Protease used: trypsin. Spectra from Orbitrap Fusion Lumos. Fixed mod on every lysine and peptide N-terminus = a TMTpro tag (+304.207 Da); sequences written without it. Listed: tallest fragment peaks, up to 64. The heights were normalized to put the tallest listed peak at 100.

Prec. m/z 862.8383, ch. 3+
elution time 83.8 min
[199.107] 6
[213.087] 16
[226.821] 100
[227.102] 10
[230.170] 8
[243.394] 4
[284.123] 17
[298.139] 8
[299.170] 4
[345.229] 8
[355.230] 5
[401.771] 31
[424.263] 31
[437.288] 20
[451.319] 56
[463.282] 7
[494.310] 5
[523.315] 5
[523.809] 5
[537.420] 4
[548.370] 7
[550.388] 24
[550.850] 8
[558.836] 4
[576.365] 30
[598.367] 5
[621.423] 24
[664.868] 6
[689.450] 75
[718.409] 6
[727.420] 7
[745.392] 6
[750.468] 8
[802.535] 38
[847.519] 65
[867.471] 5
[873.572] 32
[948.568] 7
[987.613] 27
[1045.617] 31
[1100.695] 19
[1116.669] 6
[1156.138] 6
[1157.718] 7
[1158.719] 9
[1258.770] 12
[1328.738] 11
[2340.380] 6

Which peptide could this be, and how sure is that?
1) TGILLANLGTPDAPTPEAVK [0.99]

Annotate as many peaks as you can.
199.107 internal TP, 213.087 internal PD, 227.102 internal PE, 284.123 internal PDA, 298.139 internal PEA, 299.170 internal LAN, 424.263 y5++, 451.319 y1, 463.282 b2, 523.315 y7++, 548.370 a3, 550.388 y2, 558.836 y8++, 576.365 b3, 621.423 y3, 664.868 y10++, 689.450 b4, 750.468 y4, 802.535 b5, 847.519 y5, 873.572 b6, 948.568 y6, 987.613 b7, 1045.617 y7, 1100.695 b8, 1116.669 y8, 1157.718 b9, 1158.719 b9 isotope, 1258.770 b10, 1328.738 y10

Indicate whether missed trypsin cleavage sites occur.
No.